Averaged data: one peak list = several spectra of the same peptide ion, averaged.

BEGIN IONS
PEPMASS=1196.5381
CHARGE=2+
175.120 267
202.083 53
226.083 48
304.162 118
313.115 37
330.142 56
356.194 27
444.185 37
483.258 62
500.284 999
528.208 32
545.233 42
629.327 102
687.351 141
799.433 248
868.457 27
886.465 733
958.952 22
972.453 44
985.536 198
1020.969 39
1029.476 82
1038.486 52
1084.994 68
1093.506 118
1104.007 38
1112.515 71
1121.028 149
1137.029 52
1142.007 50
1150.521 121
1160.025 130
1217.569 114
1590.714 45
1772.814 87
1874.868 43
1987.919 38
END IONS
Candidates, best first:
1. SNQNTC[+57.0215]INQM[+15.9949]PCVSLGEPVER 0.98
Mods: carbamidomethylation on C6 and oxidation on M10
Formula: C95H158N30O36S3
Explained intensity: 66%
Backbone bonds with an ion: 11 of 20
Species: Escherichia coli
Order not fixed by the main ion series: S1-N2, C6-C12, L15-G16, P18-V19
Peak identities: 175.12 y1, 202.08 b2, 304.16 y2, 313.12 b3-17, 330.14 b3, 356.19 internal-INQ, 444.19 b4, 483.26 y4-17, 500.28 y4, 528.21 b5-17, 545.23 b5, 629.33 y5, 799.43 y7, 868.46 y8-18, 886.47 y8, 985.54 y9

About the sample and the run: Sampled organism(s): Escherichia coli. Fragmentation | HCD.